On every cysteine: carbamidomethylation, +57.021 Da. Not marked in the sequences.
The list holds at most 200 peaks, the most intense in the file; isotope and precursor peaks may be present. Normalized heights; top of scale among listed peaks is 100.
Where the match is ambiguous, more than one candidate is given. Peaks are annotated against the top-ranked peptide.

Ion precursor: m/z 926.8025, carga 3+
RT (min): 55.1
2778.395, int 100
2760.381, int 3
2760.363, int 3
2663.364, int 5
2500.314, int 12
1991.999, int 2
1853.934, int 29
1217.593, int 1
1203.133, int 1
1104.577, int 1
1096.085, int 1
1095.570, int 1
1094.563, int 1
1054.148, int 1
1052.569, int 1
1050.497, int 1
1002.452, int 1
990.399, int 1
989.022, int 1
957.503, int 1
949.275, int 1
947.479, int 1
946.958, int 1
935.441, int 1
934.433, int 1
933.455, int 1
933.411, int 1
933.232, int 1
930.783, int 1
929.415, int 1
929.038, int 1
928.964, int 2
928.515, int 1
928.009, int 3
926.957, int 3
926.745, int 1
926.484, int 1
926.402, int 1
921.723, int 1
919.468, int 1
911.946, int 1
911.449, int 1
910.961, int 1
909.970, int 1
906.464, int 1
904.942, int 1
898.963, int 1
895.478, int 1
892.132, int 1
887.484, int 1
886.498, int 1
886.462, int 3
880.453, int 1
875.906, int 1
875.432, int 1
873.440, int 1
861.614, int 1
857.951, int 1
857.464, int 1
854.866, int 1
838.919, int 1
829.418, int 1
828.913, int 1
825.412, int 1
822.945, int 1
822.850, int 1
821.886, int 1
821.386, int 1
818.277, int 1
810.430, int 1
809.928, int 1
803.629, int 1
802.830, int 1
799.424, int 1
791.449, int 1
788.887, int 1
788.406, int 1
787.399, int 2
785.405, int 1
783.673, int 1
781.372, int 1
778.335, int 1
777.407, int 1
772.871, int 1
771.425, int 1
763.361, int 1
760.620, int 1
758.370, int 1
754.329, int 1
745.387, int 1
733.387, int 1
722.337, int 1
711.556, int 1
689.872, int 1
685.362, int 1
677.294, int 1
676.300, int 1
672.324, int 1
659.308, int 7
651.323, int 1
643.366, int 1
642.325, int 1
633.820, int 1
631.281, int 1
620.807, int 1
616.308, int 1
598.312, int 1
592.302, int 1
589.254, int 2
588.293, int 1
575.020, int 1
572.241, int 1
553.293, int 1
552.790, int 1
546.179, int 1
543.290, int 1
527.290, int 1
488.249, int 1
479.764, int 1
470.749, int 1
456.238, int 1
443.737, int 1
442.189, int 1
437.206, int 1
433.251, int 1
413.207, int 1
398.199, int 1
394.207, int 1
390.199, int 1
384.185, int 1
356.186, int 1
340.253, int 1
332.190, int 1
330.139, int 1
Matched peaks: 2778.395 prec, 2500.314 y25, 659.308 y7, 2663.364 y26, 886.462 y9, 787.399 y8, 1991.999 b19, 589.254 b5, 946.958 b18++, 722.337 b14-NH3++, 810.430 y17++ iso1, 829.418 b16-NH3++, 772.871 b15-NH3++, 781.372 b15++, 394.207 y8++, 470.749 y10-NH3++, 443.737 y9++, 552.790 y11++, 553.293 y11++ iso1, 809.928 y17++, 911.449 b17++, 676.300 b6, 957.503 y10, 1095.570 y22++, 572.241 b5-NH3, 857.951 y18-NH3++, 828.913 b16-H2O++, 1217.593 b11, 788.406 y8 iso1, 933.411 b8, 911.946 b17++ iso1, 1104.577 y11, 398.199 PNVS internal, 857.464 y18-H2O++
Interpretation: DYPNVSKENLGVGSTIFAVKPGDGSAR
Confidence: 0.60
Competing matches: none found

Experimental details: The protease used was trypsin.